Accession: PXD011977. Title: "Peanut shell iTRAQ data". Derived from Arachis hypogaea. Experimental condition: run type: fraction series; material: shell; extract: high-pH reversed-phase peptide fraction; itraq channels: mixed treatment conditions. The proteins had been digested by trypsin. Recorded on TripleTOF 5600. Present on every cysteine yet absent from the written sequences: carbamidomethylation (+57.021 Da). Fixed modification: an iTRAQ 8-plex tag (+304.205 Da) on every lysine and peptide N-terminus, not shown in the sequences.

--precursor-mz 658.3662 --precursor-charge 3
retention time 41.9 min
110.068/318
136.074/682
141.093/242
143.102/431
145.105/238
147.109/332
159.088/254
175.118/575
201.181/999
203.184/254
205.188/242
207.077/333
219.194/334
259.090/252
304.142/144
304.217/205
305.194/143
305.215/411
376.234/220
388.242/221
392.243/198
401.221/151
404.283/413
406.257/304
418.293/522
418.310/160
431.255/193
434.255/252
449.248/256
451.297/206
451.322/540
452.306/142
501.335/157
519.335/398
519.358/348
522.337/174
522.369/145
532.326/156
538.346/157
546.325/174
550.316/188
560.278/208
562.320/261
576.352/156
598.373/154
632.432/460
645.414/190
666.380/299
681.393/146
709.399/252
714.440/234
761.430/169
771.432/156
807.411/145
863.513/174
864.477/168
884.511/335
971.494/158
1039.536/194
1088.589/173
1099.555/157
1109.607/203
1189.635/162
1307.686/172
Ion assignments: 175.12 -> y1; 632.43 -> b3; 305.22 -> tag ion; 519.34 -> b2; 406.26 -> b1; 562.32 -> y4; 709.40 -> y5; 971.49 -> y7; 501.34 -> b2-H2O; 1099.56 -> y8
Best candidate: TLLLEQFDFLHHR
P(correct): 90%
Other candidates: TLLIEQFDFLHHR, 10%
Chemical formula: C85[13C]7H141N24[15N]O23
Calculated mass: 1972.0837 Da
Mass error: -3.5 ppm
Backbone bonds with an ion: 8 of 12
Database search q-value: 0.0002
Order not shown by the fragments: L4-E5, F7-D8, L10-H12